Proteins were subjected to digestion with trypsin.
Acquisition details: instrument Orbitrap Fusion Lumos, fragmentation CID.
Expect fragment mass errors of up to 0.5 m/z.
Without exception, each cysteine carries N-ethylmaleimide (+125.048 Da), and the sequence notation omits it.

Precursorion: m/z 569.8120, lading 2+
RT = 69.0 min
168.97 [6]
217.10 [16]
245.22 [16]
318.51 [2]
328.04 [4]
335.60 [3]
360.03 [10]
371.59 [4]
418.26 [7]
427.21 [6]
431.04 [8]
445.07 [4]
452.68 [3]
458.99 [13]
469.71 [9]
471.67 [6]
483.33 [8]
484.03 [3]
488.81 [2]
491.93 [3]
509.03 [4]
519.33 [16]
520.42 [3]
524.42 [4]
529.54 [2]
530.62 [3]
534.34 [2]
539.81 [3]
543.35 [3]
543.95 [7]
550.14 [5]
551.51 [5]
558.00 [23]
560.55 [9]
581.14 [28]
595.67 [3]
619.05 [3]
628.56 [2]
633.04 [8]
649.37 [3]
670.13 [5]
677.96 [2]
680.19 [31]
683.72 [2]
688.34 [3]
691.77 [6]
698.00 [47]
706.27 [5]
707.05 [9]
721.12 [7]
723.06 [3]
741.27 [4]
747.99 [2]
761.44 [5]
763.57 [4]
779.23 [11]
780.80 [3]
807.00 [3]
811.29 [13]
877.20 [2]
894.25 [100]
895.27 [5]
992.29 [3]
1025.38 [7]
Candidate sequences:
1. IMDVVYSLAK (0.99)
PTMs: none
Chemical formula: C52H87N11O15S
Theoretical neutral mass: 1137.6104 Da
Matched intensity: 46%
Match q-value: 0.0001
Residues the ladder does not order: S7-A9
Peak identities:
ion	m/z
b3	360.03
a4	431.04
b4	458.99
b5	558.00
prec-H2O++	560.55
y5	581.14
y6	680.19
b6	721.12
y7	779.23
y8	894.25
y8 M+1	895.27
b9	992.29
y9	1025.38